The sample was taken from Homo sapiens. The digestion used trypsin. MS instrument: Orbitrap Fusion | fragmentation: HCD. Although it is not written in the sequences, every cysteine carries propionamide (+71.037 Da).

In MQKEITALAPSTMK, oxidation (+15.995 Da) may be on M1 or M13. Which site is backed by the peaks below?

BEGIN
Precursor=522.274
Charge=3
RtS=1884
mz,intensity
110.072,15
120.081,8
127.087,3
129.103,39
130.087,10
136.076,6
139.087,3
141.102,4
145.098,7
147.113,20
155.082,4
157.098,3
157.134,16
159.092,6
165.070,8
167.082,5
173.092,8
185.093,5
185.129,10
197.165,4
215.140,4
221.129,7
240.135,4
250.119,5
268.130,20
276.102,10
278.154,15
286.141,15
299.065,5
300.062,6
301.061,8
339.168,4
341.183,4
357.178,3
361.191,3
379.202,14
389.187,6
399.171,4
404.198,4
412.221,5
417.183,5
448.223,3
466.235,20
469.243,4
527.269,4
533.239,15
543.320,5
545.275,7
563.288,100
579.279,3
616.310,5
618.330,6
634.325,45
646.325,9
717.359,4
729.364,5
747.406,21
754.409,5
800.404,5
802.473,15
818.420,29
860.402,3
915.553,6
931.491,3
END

y5 at 563.288, y6 at 634.325 and y7 at 747.406: consistent with M1, not with M13. site: M1 | peptide: M[+15.9949]QKEITALAPSTMK.

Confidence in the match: fairly high, 90%
What each peak is: y1 147.11 | y2 278.15 | y3 379.20 | y4 466.24 | y5 563.29 | y6 634.33 | y7 747.41 | b2 276.10 | b3 404.20 | b4 533.24 | b5 646.33 | b8 931.49 | y1-H2O 129.10 | y1-NH3 130.09 | y3-H2O 361.19 | y4-H2O 448.22 | y5-H2O 545.28 | y6-H2O 616.31 | b4-CH4SO 469.24 | b6-H2O 729.36 | b7-CH4SO 754.41 | b7-H2O 800.40 | a5 618.33 | internal-TA-CO 145.10 | internal-TA-H2O 155.08 | internal-PS-CO 157.10 | internal-AL-CO 157.13 | internal-PS-H2O 167.08 | internal-TA 173.09 | internal-PS 185.09 | internal-AL 185.13 | internal-IT 215.14 | internal-PST-H2O 268.13 | internal-PST 286.14 | internal-APST 357.18 | internal-PSTM 417.18